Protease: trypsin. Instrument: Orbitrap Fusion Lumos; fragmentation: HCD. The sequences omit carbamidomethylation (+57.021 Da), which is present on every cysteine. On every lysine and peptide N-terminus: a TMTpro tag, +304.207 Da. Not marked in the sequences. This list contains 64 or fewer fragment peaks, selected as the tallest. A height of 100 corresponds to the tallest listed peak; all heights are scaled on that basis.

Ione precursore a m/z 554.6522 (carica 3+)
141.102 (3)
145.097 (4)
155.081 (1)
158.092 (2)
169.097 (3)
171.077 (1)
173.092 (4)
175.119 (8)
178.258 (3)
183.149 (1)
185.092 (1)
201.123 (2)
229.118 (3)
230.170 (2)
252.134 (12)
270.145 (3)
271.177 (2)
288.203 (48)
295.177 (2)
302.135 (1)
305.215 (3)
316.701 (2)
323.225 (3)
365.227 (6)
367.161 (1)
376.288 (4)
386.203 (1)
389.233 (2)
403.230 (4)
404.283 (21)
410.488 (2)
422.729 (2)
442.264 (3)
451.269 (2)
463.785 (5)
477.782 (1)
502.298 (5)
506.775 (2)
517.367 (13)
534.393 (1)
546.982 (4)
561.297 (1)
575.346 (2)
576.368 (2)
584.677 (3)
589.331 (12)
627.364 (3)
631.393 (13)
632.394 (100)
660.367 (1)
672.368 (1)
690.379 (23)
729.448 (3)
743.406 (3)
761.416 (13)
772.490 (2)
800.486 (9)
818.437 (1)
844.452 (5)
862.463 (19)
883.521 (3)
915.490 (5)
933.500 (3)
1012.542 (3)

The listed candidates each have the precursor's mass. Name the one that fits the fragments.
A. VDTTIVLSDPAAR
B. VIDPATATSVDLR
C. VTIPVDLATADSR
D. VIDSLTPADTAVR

B: VIDPATATSVDLR.

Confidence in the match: firm
Explained peaks: 141.102 -> internal PA-CO; 145.097 -> internal AT-CO; 155.081 -> internal AT-H2O; 158.092 -> y1-NH3+; 169.097 -> internal PA; 173.092 -> internal AT; 175.119 -> y1+; 201.123 -> internal ID-CO; 229.118 -> internal ID; 252.134 -> internal PAT-H2O; 270.145 -> internal PAT; 271.177 -> y2-NH3+; 288.203 -> y2+; 302.135 -> internal SVD; 305.215 -> whole tag; 376.288 -> a1+; 386.203 -> y3-NH3+; 403.230 -> y3+; 404.283 -> b1+; 422.729 -> y8-H2O++; 502.298 -> y4+; 506.775 -> y10-H2O++; 517.367 -> b2+; 589.331 -> y5+; 632.394 -> b3+; 672.368 -> y6-H2O+; 690.379 -> y6+; 729.448 -> b4+; 743.406 -> y7-H2O+; 761.416 -> y7+; 772.490 -> a5+; 800.486 -> b5+; 844.452 -> y8-H2O+; 862.463 -> y8+; 883.521 -> b6-H2O+; 915.490 -> y9-H2O+; 933.500 -> y9+; 1012.542 -> y10-H2O+